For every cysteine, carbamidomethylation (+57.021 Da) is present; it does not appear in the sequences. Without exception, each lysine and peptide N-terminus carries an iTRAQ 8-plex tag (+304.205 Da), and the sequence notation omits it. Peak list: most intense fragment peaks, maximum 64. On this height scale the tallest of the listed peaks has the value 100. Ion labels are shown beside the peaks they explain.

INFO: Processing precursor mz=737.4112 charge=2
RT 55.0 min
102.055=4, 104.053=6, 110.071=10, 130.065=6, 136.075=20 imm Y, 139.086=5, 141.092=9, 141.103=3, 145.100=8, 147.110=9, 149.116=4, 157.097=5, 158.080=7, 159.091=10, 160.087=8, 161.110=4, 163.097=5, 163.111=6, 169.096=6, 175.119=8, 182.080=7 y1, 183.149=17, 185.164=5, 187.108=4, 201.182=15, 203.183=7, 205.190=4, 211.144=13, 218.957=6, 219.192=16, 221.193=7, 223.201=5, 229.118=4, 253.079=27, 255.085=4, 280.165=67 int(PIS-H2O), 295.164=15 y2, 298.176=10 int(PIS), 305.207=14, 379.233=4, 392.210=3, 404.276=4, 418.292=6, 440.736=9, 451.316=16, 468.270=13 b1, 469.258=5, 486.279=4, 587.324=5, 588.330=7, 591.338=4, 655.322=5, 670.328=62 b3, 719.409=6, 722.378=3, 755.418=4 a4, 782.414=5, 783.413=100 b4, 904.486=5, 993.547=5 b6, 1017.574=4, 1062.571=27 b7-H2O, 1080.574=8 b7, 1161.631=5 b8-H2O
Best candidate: YSDIPISVIY - 0.99
PTMs: only the fixed ones; Calculated mass: 1472.8070 Da; Error: +0.6 ppm; Intensity explained: 48%; Bonds covered: 7 of 9; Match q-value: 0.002; Observed mass: 1472.808 Da; Stretches of unproven order: S2-D3, P5-I6

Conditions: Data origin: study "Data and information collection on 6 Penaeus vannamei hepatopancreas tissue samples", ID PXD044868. The sample was taken from Penaeus vannamei. Recorded for this sample: material: hepatopancreas; treatment: white spot syndrome virus infection; time: 12 h post infection. Proteins were digested with trypsin. Acquisition was done on Q Exactive HF.